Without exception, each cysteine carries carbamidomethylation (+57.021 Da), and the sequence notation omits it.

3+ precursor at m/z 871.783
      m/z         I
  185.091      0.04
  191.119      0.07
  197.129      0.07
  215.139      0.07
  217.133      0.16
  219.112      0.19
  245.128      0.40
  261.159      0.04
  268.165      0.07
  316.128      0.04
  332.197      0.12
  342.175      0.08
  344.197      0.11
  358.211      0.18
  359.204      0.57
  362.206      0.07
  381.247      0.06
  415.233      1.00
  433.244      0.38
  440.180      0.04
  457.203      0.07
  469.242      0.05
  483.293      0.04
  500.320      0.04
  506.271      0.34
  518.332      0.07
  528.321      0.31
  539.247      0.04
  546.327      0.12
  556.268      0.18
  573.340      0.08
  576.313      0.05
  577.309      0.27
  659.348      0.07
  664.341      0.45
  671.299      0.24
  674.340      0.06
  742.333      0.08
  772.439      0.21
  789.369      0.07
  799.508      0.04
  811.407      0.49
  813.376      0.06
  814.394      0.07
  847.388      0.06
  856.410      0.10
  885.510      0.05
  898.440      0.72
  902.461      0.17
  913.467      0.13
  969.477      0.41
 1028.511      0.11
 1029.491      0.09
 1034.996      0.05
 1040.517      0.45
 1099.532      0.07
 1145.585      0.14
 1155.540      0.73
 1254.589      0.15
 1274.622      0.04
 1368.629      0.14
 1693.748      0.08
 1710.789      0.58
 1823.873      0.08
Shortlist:
1. FAITIPFLPSGTNVDAASFSAFPSR: near certain
Modifications: none; Bonds covered: 15 of 24; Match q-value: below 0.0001; Protein: Phosphatidic acid phosphatase type 2/haloperoxidase domain-containing protein (SMACR_04260, A0A8S8ZR53); Taxon: Sordaria macrospora; Measured neutral mass: 2612.327 Da; Residues whose order the peaks leave open: F1-A2, P6-F7, P9-V14, P23-R25
Fragment ions:
  185.091 internal PS
  191.119 a(2)+
  197.129 internal IT-H2O
  215.139 internal IT
  219.112 b(2)+
  245.128 y(2)-NH3+
  261.159 internal FL
  332.197 b(3)+
  342.175 y(3)-NH3+
  358.211 internal IPF
  359.204 y(3)+
  415.233 b(4)-H2O+
  433.244 b(4)+
  457.203 internal PSGTN
  506.271 y(4)+
  518.332 a(5)+
  528.321 b(5)-H2O+
  546.327 b(5)+
  556.268 internal PSGTNV
  577.309 y(5)+
  664.341 y(6)+
  772.439 b(7)-H2O+
  811.407 y(7)+
  847.388 y(17)-NH3++
  898.440 y(8)+
  969.477 y(9)+
  1040.517 y(10)+
  1155.540 y(11)+
  1710.789 y(17)+
  1823.873 y(18)+

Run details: The material is from Sordaria macrospora. The sample: strain: R19027 (wild type); genotype: wild type; genome: PRJNA391581; material: mycelium; time: 7 days; medium: BMM liquid medium; method: trypsin digestion, pH 8. Cleavage enzyme: trypsin.